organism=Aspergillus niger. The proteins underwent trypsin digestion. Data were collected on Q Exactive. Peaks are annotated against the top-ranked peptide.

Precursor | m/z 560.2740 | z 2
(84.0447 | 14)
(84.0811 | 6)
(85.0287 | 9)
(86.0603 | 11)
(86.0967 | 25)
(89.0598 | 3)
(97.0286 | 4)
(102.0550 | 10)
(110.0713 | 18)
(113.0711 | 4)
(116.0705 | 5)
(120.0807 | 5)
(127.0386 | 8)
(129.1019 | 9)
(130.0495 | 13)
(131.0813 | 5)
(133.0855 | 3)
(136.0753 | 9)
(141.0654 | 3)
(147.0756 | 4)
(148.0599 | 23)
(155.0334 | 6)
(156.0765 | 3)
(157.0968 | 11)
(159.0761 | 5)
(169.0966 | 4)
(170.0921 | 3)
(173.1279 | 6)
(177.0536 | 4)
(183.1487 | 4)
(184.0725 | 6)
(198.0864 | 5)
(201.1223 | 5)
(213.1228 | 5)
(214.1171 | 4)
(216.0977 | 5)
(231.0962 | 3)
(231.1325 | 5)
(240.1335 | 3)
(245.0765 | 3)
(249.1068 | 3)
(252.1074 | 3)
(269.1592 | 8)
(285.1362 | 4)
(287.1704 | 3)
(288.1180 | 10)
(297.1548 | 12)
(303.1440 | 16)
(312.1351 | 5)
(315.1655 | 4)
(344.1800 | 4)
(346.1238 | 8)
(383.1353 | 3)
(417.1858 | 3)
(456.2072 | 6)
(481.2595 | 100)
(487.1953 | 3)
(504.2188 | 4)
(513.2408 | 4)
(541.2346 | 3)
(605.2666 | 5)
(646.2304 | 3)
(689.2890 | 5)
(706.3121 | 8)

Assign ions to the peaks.
303.1440 = y(2) +HF, 417.1858 = y(3) +N, 504.2188 = y(4) +S, 605.2666 = y(5) +T, 706.3121 = y(6) +T, 157.0968 = b(2) +VG, 214.1171 = b(3) +G, 315.1655 = b(4) +T, 285.1362 = y(2)-H2O, 487.1953 = y(4)-NH3, 689.2890 = y(6)-NH3, 297.1548 = b(4)-H2O, 129.1019 = a(2), 287.1704 = a(4), 198.0864 = int. GGT-H2O, 216.0977 = int. GGT, 110.0713 = imm(H), 120.0807 = imm(F)

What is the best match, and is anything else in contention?
VGGTVTTSNHF (99%)

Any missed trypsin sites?
Zero.

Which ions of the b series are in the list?
b2, b3 and b4.